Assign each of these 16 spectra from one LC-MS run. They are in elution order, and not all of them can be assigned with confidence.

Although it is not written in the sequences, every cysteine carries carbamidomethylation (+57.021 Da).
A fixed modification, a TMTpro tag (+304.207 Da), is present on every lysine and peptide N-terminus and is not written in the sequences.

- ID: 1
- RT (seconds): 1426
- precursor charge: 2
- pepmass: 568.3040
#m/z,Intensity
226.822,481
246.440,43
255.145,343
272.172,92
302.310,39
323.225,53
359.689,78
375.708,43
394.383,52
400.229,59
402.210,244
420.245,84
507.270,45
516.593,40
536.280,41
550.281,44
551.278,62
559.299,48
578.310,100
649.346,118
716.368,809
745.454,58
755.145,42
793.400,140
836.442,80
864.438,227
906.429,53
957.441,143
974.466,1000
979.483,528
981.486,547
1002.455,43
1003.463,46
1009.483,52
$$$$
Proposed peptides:
1. DSAASGAPR, probability 0.99
PTMs: only the fixed ones; Residues the ladder does not order: P8-R9
Ion assignments:
* 716.368 = y8
* 255.145 = y2-NH3
* 864.438 = b7
* 793.400 = b6
* 649.346 = b4
* 578.310 = b3
* 272.172 = y2
* 420.245 = b1
* 836.442 = a7
* 400.229 = y4
* 559.299 = prec-H2O++
* 507.270 = b2

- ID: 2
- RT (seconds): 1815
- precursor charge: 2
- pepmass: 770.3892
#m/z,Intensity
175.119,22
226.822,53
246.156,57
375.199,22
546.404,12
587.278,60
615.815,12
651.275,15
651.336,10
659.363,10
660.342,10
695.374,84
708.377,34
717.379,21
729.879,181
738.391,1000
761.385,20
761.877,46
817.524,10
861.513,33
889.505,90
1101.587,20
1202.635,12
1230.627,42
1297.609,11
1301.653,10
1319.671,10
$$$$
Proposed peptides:
1. RIEADM[Oxidation]EEAR, probability 0.90
PTMs: oxidation on M6; Residues the ladder does not order: R1-D5, M6-E7
Ion assignments:
* 738.391 = prec-CH4SO++
* 889.505 = b5
* 587.278 = y5-CH4SO
* 246.156 = y2
* 761.877 = prec-NH3++
* 1230.627 = b8-CH4SO
* 861.513 = a5
* 175.119 = y1
* 375.199 = y3
* 761.385 = prec-H2O++
* 1101.587 = b7-CH4SO
* 651.275 = y5
* 546.404 = a2

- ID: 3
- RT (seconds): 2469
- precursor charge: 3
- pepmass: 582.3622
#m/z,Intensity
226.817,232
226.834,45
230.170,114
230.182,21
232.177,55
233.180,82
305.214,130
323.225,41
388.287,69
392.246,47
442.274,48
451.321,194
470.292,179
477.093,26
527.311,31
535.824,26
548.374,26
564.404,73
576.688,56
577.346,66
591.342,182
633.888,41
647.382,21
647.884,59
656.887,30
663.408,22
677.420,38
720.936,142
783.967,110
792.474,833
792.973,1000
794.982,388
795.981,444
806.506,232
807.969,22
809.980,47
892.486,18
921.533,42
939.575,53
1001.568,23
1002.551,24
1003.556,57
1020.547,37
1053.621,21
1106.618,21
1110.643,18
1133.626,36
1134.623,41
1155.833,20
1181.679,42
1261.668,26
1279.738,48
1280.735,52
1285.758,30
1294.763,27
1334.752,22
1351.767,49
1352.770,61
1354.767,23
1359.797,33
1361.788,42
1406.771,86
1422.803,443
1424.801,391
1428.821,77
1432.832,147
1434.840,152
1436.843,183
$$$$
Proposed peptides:
1. SKDGGQLK, probability 0.99
PTMs: only the fixed ones; Residues the ladder does not order: none
Ion assignments:
* 806.506 = y5
* 451.321 = y1
* 591.342 = b6++
* 470.292 = b3++
* 305.214 = whole tag
* 564.404 = y2
* 647.884 = b7++
* 576.688 = prec-NH3+++
* 939.575 = b3
* 392.246 = b1
* 1181.679 = b6
* 921.533 = y6
* 677.420 = y7++
* 527.311 = b5++
* 1294.763 = b7
* 1053.621 = b5

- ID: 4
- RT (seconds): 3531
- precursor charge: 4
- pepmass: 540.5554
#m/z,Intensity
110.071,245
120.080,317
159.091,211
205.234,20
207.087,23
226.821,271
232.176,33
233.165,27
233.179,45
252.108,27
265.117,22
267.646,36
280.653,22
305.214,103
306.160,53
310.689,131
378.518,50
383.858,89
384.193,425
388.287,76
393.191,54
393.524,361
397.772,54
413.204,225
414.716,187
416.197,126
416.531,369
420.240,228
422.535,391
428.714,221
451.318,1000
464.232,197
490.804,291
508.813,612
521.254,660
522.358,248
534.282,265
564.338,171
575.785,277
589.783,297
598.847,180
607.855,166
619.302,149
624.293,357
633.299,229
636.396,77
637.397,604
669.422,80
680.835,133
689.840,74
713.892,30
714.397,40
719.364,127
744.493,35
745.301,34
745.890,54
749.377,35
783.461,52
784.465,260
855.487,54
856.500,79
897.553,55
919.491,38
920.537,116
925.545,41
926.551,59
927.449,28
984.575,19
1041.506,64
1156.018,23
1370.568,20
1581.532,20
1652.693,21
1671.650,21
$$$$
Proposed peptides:
1. GKGEFSM[Oxidation]EFAK, probability 0.99
PTMs: oxidation on M7; Residues the ladder does not order: G1-K2, G3-E4, M7-E8
Ion assignments:
* 451.318 = y1
* 120.080 = imm F
* 490.804 = b4++
* 522.358 = y2
* 598.847 = b6-H2O++
* 564.338 = b5++
* 607.855 = b6++
* 305.214 = whole tag
* 669.422 = y3
* 745.890 = b8++
* 397.772 = b2++

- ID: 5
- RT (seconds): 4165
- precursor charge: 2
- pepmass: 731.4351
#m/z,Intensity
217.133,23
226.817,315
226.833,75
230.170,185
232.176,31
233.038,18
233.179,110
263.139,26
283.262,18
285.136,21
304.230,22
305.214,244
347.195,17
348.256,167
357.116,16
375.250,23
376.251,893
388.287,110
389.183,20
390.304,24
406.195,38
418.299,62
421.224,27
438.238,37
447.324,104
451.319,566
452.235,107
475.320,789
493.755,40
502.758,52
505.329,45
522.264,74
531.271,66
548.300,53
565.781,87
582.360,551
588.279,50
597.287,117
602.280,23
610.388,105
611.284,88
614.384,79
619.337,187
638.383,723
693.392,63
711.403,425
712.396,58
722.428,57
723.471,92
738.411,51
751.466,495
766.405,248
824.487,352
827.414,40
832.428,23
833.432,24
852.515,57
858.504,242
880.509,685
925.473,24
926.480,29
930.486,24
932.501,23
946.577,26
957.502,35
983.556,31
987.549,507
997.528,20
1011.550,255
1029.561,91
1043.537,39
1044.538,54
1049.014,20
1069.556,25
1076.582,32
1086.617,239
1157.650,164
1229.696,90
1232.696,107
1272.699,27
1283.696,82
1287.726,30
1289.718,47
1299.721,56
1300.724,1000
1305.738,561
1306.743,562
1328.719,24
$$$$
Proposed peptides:
1. AVYLEMK, probability 0.99
PTMs: only the fixed ones; Residues the ladder does not order: none
Ion assignments:
* 376.251 = b1
* 475.320 = b2
* 638.383 = b3
* 880.509 = b5
* 451.319 = y1
* 582.360 = y2
* 987.549 = y5
* 751.466 = b4
* 711.403 = y3
* 824.487 = y4
* 1011.550 = b6
* 305.214 = whole tag
* 1086.617 = y6
* 348.256 = a1
* 610.388 = a3
* 447.324 = a2
* 723.471 = a4
* 693.392 = y3-H2O
* 722.428 = prec-H2O++
* 852.515 = a5
* 406.195 = int. YLE
* 983.556 = a6
* 263.139 = int. VY

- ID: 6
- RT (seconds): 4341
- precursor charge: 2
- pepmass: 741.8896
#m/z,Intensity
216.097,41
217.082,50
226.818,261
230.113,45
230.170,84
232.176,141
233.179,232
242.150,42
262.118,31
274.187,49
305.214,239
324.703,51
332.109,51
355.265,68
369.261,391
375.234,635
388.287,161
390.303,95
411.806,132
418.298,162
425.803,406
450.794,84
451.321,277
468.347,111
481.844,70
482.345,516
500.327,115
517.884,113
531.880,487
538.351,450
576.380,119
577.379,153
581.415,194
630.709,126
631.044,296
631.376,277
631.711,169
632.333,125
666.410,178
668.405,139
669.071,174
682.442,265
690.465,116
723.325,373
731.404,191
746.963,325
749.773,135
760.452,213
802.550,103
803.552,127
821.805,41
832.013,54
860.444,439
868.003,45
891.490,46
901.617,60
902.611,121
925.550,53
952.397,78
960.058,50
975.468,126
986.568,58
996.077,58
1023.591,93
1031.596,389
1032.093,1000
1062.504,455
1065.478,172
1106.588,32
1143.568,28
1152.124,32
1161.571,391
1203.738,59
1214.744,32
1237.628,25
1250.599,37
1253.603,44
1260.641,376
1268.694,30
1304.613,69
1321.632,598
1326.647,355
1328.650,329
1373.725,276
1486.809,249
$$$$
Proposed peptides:
1. ILNDMSQMAR, probability 0.90
PTMs: only the fixed ones; Residues the ladder does not order: N3-D4, S6-Q7, A9-R10
Ion assignments:
* 723.325 = y6
* 305.214 = whole tag
* 760.452 = b4
* 1065.478 = y9
* 418.298 = b1
* 390.303 = a1
* 952.397 = y8
* 891.490 = b5
* 1106.588 = b7
* 1237.628 = b8

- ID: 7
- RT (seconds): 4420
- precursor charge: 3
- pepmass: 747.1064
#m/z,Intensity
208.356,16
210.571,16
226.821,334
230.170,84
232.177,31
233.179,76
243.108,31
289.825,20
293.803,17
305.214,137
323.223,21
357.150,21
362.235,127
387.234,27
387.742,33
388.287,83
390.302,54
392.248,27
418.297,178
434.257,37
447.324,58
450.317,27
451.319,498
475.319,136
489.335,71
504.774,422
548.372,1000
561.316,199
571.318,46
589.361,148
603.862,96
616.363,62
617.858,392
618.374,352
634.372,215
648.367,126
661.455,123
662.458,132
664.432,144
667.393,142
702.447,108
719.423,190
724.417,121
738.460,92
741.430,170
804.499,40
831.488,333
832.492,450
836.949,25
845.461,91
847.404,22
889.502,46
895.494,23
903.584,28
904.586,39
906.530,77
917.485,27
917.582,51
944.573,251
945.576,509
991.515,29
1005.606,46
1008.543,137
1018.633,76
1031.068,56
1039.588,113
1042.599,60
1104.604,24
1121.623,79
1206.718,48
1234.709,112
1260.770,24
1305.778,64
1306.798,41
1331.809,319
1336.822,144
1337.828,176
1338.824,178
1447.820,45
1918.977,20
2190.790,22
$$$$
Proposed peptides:
1. VREGFDLLVNQNVK, probability 0.99
PTMs: only the fixed ones; Residues the ladder does not order: V1-D6
Ion assignments:
* 451.319 = y1
* 504.774 = b6++
* 617.858 = b8++
* 561.316 = b7++
* 741.430 = prec-NH3+++
* 664.432 = y3
* 667.393 = b9++
* 1008.543 = b6
* 305.214 = whole tag
* 724.417 = b10++
* 1234.709 = b8
* 845.461 = b12++
* 1121.623 = b7
* 906.530 = y5
* 1206.718 = a8
* 1005.606 = y6
* 889.502 = y5-NH3
* 1447.820 = b10
* 991.515 = b6-NH3
* 836.949 = b12-NH3++
* 1104.604 = b7-NH3
* 357.150 = int. NQN
Looks chimeric with: GINLEIPK (2+, m/z 746.47): b2 475.319, y2 548.372, b3 589.361, y3 661.455, b4 702.447, b5 831.488, y5 903.584, b6 944.573

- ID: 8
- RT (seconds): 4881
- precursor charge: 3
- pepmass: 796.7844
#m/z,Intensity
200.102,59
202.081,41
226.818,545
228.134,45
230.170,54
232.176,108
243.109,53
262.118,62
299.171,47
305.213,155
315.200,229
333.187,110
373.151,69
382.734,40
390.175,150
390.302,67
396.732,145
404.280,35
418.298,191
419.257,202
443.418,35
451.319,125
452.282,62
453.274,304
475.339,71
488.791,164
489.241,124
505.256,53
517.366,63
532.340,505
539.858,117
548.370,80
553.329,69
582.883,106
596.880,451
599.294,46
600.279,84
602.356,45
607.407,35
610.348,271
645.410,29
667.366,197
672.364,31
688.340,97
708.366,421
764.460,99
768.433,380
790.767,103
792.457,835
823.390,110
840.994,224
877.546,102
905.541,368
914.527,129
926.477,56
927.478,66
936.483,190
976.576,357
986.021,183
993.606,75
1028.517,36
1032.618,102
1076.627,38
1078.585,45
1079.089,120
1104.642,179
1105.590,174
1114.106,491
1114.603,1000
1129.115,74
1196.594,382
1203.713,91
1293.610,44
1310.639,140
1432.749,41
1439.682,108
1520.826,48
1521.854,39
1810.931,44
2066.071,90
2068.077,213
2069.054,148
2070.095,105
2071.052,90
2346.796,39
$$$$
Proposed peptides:
1. IVKENPYLDFVESAR, probability 0.99
PTMs: only the fixed ones; Residues the ladder does not order: V11-E12, S13-R15
Ion assignments:
* 596.880 = b5++
* 708.366 = y6
* 1196.594 = y10
* 840.994 = b9++
* 418.298 = b1
* 936.483 = y8
* 986.021 = y14++
* 305.213 = whole tag
* 1310.639 = y11
* 914.527 = b10++
* 539.858 = b4++
* 823.390 = y7
* 333.187 = y3
* 1439.682 = y12
* 475.339 = b3++
* 390.302 = a1
* 517.366 = b2
* 1293.610 = y11-NH3
* 645.410 = b6++

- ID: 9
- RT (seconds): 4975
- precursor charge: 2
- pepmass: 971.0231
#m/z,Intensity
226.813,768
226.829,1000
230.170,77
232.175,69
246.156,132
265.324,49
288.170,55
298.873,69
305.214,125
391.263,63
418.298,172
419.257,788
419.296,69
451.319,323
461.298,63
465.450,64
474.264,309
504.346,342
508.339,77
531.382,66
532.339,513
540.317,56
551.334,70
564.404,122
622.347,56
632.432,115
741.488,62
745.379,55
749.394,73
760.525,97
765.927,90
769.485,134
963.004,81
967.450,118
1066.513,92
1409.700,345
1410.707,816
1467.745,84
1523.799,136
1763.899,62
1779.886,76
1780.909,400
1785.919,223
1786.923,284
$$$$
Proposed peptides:
1. NIPVFVGSSFDVEAR, probability 0.90
PTMs: only the fixed ones; Residues the ladder does not order: P3-F5, G7-D11, V12-E13, A14-R15
Ion assignments:
* 419.257 = b1
* 532.339 = b2
* 1409.700 = y13
* 504.346 = a2
* 474.264 = y4
* 246.156 = y2
* 305.214 = whole tag
* 967.450 = y9
* 1066.513 = y10
* 391.263 = a1

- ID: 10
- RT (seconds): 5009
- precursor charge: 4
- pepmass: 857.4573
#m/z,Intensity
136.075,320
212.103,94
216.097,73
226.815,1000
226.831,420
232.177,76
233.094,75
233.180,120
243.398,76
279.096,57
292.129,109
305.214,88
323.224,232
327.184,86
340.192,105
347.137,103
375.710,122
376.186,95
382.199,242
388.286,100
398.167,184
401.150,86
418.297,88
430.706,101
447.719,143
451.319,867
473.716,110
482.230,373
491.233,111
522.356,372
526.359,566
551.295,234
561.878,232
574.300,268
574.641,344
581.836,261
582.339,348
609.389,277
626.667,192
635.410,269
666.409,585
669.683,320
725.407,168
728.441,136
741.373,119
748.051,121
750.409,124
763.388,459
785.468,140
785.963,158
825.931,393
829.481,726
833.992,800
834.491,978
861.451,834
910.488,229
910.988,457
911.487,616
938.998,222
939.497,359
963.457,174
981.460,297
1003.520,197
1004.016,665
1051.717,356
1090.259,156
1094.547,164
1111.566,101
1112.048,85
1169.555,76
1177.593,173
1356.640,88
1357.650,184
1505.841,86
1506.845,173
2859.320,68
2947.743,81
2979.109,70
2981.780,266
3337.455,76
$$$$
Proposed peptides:
1. SENQMSLFDYQLPNADFAPAKK, probability 0.98
PTMs: only the fixed ones; Residues the ladder does not order: S1-Q4, M5-S6, F8-D9, Y10-L12, A15-D16, P19-K21
Ion assignments:
* 834.491 = y10++ M+1
* 451.319 = y1
* 833.992 = y10++
* 526.359 = y4++
* 763.388 = b4
* 1051.717 = y4
* 136.075 = imm Y
* 981.460 = b6
* 635.410 = y6++
* 561.878 = y5++
* 398.167 = int. PNAD
* 963.457 = b6-H2O
* 1094.547 = b7
* 785.963 = y9++ M+1
* 785.468 = y9++
* 728.441 = y8++
* 347.137 = int. QMS
* 376.186 = int. LFD
* 305.214 = whole tag
* 1356.640 = b9

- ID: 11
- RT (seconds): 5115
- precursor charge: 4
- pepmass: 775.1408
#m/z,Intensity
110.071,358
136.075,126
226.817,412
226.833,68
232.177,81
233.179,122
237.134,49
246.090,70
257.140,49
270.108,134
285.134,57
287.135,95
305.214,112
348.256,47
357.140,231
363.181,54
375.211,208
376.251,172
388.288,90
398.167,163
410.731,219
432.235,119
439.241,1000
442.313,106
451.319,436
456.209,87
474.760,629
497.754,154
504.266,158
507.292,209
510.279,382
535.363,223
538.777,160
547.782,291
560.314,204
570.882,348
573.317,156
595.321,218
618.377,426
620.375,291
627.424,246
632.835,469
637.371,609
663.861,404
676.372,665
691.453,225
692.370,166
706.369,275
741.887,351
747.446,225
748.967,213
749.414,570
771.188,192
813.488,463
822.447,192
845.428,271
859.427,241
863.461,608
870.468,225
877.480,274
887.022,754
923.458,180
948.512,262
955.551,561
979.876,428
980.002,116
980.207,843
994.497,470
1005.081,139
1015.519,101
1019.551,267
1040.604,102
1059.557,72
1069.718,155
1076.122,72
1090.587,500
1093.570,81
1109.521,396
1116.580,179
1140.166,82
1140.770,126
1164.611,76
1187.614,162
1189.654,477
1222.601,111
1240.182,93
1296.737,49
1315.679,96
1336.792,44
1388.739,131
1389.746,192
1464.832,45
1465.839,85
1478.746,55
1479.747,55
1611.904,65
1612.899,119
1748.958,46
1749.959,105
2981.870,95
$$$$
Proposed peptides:
1. AELMNMVAPSGDVYQAGTLSANPIGMR, probability 0.99
PTMs: only the fixed ones; Residues the ladder does not order: E2-L3, P9-V13, T18-L19, S20-N22, P23-I24, G25-R27
Ion assignments:
* 863.461 = b5
* 749.414 = b4
* 994.497 = b6
* 618.377 = b3
* 1109.521 = y22-NH3++
* 845.428 = y8
* 1116.580 = y11
* 376.251 = b1
* 1187.614 = y12
* 573.317 = y5
* 136.075 = imm Y
* 305.214 = whole tag
* 1315.679 = y13
* 1093.570 = b7
* 1164.611 = b8
* 1059.557 = y10
* 1479.747 = y14 M+1
* 1478.746 = y14
* 363.181 = y3
* 348.256 = a1
Looks chimeric with: FDGFVHSIGFAPGDQLDGDYVNAVTR (4+, m/z 776.14): y5 560.314, y7 822.447, b5 870.468, y11 1222.601

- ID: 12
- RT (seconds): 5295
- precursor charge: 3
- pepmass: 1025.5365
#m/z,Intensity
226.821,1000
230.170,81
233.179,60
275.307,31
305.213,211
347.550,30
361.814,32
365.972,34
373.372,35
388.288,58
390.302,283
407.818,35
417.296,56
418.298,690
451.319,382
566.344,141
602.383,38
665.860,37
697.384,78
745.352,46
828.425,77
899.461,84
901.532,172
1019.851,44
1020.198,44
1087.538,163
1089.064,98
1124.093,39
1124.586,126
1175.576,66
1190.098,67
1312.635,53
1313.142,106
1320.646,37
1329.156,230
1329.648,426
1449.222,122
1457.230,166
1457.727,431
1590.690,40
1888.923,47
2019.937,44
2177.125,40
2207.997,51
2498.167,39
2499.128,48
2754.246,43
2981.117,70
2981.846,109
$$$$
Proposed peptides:
1. LPSALDNRPLNFQEFEAMMDK, probability 0.90
PTMs: only the fixed ones; Residues the ladder does not order: P2-S3, A4-D6, N7-E14, F15-E16
Ion assignments:
* 418.298 = b1
* 1329.648 = y20++ M+1
* 451.319 = y1
* 390.302 = a1
* 1329.156 = y20++
* 305.213 = whole tag
* 901.532 = b6
* 1087.538 = y15++
* 566.344 = y2
* 1313.142 = b20++ M+1
* 899.461 = y5
* 697.384 = y3
* 828.425 = y4
* 1175.576 = y7
* 1312.635 = b20++
* 1019.851 = prec-NH3+++
* 1124.093 = b17++
* 602.383 = b3
* 1320.646 = y20-NH3++

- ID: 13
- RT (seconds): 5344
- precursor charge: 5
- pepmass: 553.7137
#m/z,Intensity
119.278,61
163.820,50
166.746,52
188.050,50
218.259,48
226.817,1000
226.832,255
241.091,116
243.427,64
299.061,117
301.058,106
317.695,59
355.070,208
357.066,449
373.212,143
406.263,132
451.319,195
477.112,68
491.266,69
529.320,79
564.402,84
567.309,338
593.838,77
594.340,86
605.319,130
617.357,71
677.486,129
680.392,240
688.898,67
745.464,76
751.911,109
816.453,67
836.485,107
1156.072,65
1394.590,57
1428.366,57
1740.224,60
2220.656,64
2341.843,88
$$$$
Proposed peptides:
1. FDIVGINSLDSIEGDAHLLK, probability 0.90
PTMs: only the fixed ones; Residues the ladder does not order: F1-D2, V4-G5, I6-I12, G14-H17
Ion assignments:
* 567.309 = b2
* 680.392 = b3
* 451.319 = y1
* 677.486 = y3
* 836.485 = b5
* 594.340 = y8++ M+1
* 564.402 = y2
* 529.320 = y7++
* 593.838 = y8++

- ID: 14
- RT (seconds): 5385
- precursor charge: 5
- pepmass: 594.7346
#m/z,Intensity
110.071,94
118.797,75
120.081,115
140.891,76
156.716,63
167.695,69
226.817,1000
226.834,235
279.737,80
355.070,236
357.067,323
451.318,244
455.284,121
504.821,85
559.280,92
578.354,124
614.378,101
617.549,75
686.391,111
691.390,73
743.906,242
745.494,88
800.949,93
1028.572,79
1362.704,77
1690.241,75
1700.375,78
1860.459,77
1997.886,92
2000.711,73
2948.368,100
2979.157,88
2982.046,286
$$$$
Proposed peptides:
1. KGDVFTDDLIETWVQYK, probability 0.90
PTMs: only the fixed ones; Residues the ladder does not order: K1-D3, T6-D7, L9-Q15
Ion assignments:
* 451.318 = y1
* 743.906 = b8++
* 578.354 = b5++
* 455.284 = b3++
* 120.081 = imm F
* 686.391 = b7++
* 614.378 = y2
* 504.821 = b4++

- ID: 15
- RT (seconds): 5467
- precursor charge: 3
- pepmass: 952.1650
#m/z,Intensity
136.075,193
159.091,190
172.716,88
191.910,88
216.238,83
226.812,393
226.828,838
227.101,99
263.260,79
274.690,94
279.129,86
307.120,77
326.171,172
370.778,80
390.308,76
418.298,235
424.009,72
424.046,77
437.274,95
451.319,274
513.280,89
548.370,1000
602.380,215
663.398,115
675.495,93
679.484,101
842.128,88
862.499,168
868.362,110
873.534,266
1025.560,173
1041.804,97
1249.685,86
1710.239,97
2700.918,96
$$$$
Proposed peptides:
1. LPSPYYTLDDYWYPLDPK, probability 0.90
PTMs: only the fixed ones; Residues the ladder does not order: P2-S3, P4-Y5, T7-Y13, P14-L15
Ion assignments:
* 548.370 = y2
* 451.319 = y1
* 873.534 = y5
* 418.298 = b1
* 602.380 = b3
* 136.075 = imm Y
* 159.091 = imm W
* 1025.560 = b6
* 326.171 = int. PLD
* 862.499 = b5
* 663.398 = y3
* 437.274 = y5++
* 274.690 = y2++

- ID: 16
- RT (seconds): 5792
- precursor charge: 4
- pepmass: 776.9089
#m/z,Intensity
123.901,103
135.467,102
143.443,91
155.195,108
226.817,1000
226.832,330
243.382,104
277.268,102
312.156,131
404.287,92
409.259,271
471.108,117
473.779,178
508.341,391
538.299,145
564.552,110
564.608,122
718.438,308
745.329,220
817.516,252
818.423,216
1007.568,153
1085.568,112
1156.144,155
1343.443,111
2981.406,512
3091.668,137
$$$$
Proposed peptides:
1. VNTVVEEMLMNAIYDAPVDSTGK, probability 0.60
2. another sequence or form, probability 0.40
Ion assignments:
* 508.341 = y2
* 718.438 = b4
* 817.516 = b5
* 1007.568 = y7
* 312.156 = int. PVD
* 404.287 = b1

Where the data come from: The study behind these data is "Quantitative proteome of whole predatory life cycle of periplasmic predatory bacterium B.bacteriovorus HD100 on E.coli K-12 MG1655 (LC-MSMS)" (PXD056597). Organism(s): Bdellovibrio bacteriovorus HD100. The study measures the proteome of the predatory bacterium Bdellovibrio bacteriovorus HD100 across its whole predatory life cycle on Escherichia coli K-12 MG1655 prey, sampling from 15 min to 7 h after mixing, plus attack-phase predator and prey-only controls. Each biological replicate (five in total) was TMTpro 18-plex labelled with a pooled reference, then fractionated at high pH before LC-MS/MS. Recorded for this sample: strain: HD100 and K-12 MG1655; material: cell pellet; genotype: wild type; medium: Ca/HEPES buffer. Peptides were produced with trypsin as the protease. Data were collected on Orbitrap Fusion Lumos.